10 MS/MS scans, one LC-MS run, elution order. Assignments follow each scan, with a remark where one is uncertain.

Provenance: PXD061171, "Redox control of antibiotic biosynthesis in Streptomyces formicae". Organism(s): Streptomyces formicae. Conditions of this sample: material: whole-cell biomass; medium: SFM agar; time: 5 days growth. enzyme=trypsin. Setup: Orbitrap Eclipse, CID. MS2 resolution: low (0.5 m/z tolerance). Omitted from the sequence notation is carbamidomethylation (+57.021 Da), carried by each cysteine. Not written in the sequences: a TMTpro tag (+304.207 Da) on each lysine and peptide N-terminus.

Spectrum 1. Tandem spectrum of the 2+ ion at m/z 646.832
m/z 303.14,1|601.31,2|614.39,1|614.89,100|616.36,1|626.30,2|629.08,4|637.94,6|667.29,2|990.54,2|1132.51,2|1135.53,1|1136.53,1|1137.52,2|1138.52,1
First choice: GM[+15.9949]ASPPEGAR (confidence 0.60)
Measured neutral mass: 1291.649 Da
Matched peaks: 637.94 is precursor-H2O++, 667.29 is b4, 626.30 is y6, 990.54 is b7, 303.14 is y3

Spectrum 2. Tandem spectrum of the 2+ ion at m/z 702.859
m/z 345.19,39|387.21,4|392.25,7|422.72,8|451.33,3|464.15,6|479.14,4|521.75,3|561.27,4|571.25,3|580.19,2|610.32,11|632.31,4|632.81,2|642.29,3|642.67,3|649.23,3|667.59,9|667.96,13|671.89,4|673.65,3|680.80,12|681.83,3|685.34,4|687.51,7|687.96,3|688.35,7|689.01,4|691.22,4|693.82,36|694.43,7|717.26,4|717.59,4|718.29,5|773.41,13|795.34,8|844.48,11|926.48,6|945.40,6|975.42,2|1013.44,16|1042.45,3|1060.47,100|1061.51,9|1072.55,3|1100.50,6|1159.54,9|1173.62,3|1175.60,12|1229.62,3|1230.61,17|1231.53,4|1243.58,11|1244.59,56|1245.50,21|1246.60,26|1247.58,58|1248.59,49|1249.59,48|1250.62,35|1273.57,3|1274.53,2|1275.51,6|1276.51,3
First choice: SSMYATDVAR (confidence 0.99)
Measured neutral mass: 1403.703 Da
Matched peaks: 1060.47 is b7, 345.19 is y3, 693.82 is precursor-H2O++, 1230.61 is b9, 1013.44 is y9, 773.41 is b4, 610.32 is b3, 844.48 is b5, 1061.51 is b7 isotope, 1159.54 is b8, 795.34 is y7, 392.25 is b1, 926.48 is y8, 945.40 is b6, 561.27 is y5, 479.14 is b2, 632.31 is y6, 1231.53 is b9 isotope, 451.33 is a2, 1042.45 is b7-H2O

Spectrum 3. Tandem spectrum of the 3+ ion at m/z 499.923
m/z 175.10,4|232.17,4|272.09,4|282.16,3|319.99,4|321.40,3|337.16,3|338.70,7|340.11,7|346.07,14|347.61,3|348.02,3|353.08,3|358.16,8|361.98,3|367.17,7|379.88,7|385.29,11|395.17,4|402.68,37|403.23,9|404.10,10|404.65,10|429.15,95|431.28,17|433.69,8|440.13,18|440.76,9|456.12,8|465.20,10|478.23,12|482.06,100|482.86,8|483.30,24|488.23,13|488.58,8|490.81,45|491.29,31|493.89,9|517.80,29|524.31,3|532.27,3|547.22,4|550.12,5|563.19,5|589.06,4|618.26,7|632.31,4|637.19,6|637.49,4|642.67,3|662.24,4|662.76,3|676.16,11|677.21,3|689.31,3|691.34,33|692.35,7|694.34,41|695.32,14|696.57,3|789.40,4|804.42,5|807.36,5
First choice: EEQLGSDIM[+15.9949]R (confidence 0.99)
From protein: Protein translocase subunit SecA (secA, A0A291Q9L4)
Protein positions: 766-775
Measured neutral mass: 1496.747 Da
Matched peaks: 694.34 is y6, 402.68 is b4++, 691.34 is b3, 431.28 is b5++, 695.32 is y6 isotope, 404.65 is y7++, 493.89 is precursor-H2O+++, 692.35 is b3 isotope, 637.19 is y5, 807.36 is y7, 804.42 is b4, 563.19 is b2, 550.12 is y4, 175.10 is y1

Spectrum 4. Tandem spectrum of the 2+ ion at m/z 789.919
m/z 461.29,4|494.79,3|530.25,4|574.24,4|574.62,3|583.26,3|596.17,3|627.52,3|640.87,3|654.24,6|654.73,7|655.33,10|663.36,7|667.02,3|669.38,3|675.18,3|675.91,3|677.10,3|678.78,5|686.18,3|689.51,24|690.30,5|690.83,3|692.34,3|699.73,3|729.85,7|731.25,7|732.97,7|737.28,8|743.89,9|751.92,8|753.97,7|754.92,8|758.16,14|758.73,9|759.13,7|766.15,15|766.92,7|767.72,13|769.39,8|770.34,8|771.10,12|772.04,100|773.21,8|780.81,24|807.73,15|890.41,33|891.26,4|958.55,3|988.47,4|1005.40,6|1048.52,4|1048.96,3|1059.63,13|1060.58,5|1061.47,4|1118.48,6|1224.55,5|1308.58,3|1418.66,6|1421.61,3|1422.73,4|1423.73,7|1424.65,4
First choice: GVIDGEGELTER (confidence 0.90)
From protein: SalK (KY5_7115c, A0A291QKZ4)
Protein positions: 229-240
Measured neutral mass: 1577.823 Da
Matched peaks: 890.41 is y8, 689.51 is b4, 780.81 is precursor-H2O++, 1005.40 is y9, 1118.48 is y10, 891.26 is y8 isotope, 988.47 is y9-NH3, 461.29 is b2, 574.24 is b3

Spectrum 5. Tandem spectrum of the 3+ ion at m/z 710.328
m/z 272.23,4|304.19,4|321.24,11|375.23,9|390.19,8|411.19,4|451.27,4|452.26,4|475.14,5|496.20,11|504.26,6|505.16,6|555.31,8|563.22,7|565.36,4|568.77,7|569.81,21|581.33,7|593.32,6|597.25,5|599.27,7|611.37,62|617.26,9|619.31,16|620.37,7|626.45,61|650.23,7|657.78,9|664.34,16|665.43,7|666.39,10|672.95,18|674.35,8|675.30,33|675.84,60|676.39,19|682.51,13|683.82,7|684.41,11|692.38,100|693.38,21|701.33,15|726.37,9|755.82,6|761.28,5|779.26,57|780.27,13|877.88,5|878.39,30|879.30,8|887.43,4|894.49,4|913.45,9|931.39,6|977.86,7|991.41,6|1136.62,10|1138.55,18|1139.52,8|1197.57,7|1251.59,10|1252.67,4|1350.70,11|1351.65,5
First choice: M[+15.9949]LVDDDELVCDEAER (confidence 0.99)
From protein: Polynucleotide kinase PNKP phosphatase domain-containing protein (KY5_7462, A0A291QKX8)
Protein positions: 146-160
Measured neutral mass: 2127.962 Da
Matched peaks: 626.45 is b8++, 675.84 is y11++ or b9++, 779.26 is y6, 878.39 is y7, 569.81 is b7++, 1138.55 is b7, 664.34 is b3, 619.31 is y5, 780.27 is y6 isotope, 1350.70 is b9, 496.20 is y8++, 1251.59 is b8, 617.26 is b8-H2O++, 375.23 is y3, 913.45 is b13++, 390.19 is y6++ or b4++, 1139.52 is b7 isotope, 879.30 is y7 isotope, 620.37 is y5 isotope, 665.43 is b3 isotope, 977.86 is b14++, 755.82 is b10++, 504.26 is y4, 761.28 is y6-H2O, 877.88 is b12++, 1351.65 is b9 isotope, 565.36 is b2, 304.19 is y2, 452.26 is b1, 894.49 is b5, 1252.67 is b8 isotope

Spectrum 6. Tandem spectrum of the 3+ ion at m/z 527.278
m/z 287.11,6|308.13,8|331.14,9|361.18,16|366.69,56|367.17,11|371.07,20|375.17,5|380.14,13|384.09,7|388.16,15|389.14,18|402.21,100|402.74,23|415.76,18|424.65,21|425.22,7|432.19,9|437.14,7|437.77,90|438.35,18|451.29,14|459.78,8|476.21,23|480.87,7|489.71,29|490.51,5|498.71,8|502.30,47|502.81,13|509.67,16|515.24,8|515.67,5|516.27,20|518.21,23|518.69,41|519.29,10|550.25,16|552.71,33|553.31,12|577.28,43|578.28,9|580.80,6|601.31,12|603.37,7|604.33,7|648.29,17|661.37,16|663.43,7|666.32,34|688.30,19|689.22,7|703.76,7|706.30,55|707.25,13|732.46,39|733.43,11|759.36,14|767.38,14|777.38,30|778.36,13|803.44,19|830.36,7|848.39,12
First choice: LGWAAAETDWR (confidence 0.99)
From protein: Oxidoreductase (KY5_6929, A0A291QK96)
Protein positions: 64-74
Measured neutral mass: 1578.812 Da
Matched peaks: 402.21 is b5++, 437.77 is b6++, 706.30 is y5, 502.30 is b7++, 577.28 is y4, 732.46 is b4, 552.71 is b8++, 777.38 is y6, 476.21 is y3, 424.65 is y7++, 803.44 is b5, 389.14 is y6++, 661.37 is b3, 361.18 is y2, 778.36 is y6 isotope, 707.25 is y5 isotope, 601.31 is b9-H2O++, 848.39 is y7, 733.43 is b4 isotope, 578.28 is y4 isotope, 830.36 is y7-H2O

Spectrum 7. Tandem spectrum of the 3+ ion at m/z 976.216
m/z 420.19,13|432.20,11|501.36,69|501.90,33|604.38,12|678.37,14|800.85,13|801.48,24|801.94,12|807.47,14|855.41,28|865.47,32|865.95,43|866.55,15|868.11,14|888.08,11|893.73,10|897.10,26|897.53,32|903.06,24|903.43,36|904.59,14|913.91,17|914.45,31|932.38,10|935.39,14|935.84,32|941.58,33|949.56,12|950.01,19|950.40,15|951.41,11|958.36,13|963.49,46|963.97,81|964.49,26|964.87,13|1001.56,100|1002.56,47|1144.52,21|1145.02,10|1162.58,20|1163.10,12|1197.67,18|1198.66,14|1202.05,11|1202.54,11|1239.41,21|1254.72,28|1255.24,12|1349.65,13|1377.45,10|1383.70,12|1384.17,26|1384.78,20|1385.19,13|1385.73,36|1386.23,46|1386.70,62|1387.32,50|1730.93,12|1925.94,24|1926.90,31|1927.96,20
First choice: DLAPFRPAWLEEPVPPENLK (confidence 0.90)
From protein: Gluconate dehydratase (KY5_6807c, A0A291QK64)
Protein positions: 206-225
Measured neutral mass: 2925.626 Da
Matched peaks: 1001.56 is y6, 963.97 is b14++, 501.36 is y6++, 1002.56 is y6 isotope, 865.95 is b12++, 1926.90 is b14 isotope, 914.45 is b13++, 1925.94 is b14, 1162.58 is y17++, 1197.67 is y8 or y18++, 678.37 is y3, 807.47 is y4, 800.85 is b11++, 420.19 is b1, 604.38 is b3

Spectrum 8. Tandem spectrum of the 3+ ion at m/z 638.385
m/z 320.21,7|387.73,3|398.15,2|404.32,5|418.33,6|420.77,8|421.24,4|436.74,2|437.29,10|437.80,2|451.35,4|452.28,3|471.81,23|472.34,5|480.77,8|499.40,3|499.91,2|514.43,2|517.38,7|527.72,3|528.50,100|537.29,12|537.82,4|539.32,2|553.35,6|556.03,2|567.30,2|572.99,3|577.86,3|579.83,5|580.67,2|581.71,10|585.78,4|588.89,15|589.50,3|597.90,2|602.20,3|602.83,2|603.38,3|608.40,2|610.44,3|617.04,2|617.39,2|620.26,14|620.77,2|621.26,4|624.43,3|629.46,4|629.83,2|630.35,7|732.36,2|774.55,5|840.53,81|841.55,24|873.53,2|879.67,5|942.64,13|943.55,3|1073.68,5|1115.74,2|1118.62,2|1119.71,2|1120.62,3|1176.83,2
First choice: ISVLGVSIPLPEGTAR (confidence 0.90)
From protein: Secreted protein (KY5_3790c, A0A291QB71)
Protein positions: 194-209
Measured neutral mass: 1912.133 Da
Matched peaks: 528.50 is b8-H2O++, 840.53 is y8, 841.55 is y8 isotope, 942.64 is b7-H2O, 537.29 is b8++, 437.29 is b6++, 480.77 is b7++, 420.77 is y8++, 630.35 is y6, 418.33 is b1, 404.32 is y4, 1073.68 is b8, 774.55 is b5, 943.55 is b7-H2O isotope

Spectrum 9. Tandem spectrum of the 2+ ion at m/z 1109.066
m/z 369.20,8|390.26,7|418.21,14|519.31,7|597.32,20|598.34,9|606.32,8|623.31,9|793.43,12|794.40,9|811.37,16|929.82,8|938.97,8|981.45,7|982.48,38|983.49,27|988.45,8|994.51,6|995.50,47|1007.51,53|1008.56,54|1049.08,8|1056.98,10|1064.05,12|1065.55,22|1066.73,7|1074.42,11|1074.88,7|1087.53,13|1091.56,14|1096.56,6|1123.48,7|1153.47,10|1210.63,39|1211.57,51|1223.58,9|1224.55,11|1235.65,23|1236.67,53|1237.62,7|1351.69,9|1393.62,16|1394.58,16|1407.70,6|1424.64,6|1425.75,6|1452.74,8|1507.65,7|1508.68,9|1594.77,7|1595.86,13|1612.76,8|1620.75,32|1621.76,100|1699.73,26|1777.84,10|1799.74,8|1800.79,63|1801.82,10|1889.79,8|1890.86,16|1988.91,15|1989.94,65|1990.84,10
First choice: ITSCTDLDTLGLWFDR (confidence 0.90)
From protein: Transposase (putative) YhgA-like domain-containing protein (KY5_3642c, A0A291QA41)
Protein positions: 278-293
Measured neutral mass: 2216.117 Da
Matched peaks: 1007.51 is y8, 1210.63 is b8, 982.48 is b6, 983.49 is b6 isotope, 1235.65 is y10, 418.21 is b1, 793.43 is y6, 623.31 is y4, 1799.74 is y15, 606.32 is b3, 390.26 is a1, 519.31 is b2, 1425.75 is b10 isotope, 1424.64 is b10, 1407.70 is b10-NH3

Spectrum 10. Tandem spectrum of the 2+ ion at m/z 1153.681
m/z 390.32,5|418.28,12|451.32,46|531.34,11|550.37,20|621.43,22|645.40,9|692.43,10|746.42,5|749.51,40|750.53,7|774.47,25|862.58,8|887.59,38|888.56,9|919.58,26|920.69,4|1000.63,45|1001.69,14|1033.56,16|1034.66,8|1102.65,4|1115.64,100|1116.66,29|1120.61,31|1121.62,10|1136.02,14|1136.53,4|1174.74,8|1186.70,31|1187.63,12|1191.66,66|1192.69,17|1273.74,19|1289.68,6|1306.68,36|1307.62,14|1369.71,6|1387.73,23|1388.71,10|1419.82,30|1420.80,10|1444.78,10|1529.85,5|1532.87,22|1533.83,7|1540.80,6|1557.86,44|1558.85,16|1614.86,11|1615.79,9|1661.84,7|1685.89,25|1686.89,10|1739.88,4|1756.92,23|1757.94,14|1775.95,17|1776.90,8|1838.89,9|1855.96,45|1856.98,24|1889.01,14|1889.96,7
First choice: LLNELLDASNGLGAAVK (confidence 0.99)
From protein: Small ribosomal subunit protein uS7 (rpsG, A0A291QDM7)
Protein positions: 120-136
Measured neutral mass: 2305.347 Da
Matched peaks: 1115.64 is b7, 1191.66 is y10, 451.32 is y1, 1000.63 is b6, 1855.96 is b16, 1557.86 is b12, 749.51 is y5, 887.59 is b5, 1306.68 is y11, 1186.70 is b8, 1120.61 is y9, 1419.82 is y12, 1116.66 is b7 isotope, 919.58 is y7, 774.47 is b4, 1685.89 is b14, 1856.98 is b16 isotope, 1387.73 is b10, 1756.92 is b15, 621.43 is y3, 1532.87 is y13, 550.37 is y2, 1273.74 is b9, 1192.69 is y10 isotope, 1775.95 is y15, 1558.85 is b12 isotope, 1033.56 is y8, 1889.01 is y16, 1307.62 is y11 isotope, 1001.69 is b6 isotope, 418.28 is b1, 1187.63 is b8 isotope, 1614.86 is b13, 531.34 is b2, 1444.78 is b11, 1420.80 is y12 isotope, 1686.89 is b14 isotope, 1121.62 is y9 isotope, 692.43 is y4, 1388.71 is b10 isotope, 645.40 is b3, 1615.79 is b13 isotope, 888.56 is b5 isotope, 862.58 is y6, 1776.90 is y15 isotope, 1034.66 is y8 isotope, 1174.74 is y10-NH3, 1533.83 is y13 isotope, 750.53 is y5 isotope, 1889.96 is y16 isotope, 1661.84 is y14, 1540.80 is b12-NH3, 1369.71 is b10-H2O, 1289.68 is y11-NH3, 1529.85 is a12, 390.32 is a1, 746.42 is a4, 1739.88 is b15-NH3, 1102.65 is y9-H2O, 920.69 is y7 isotope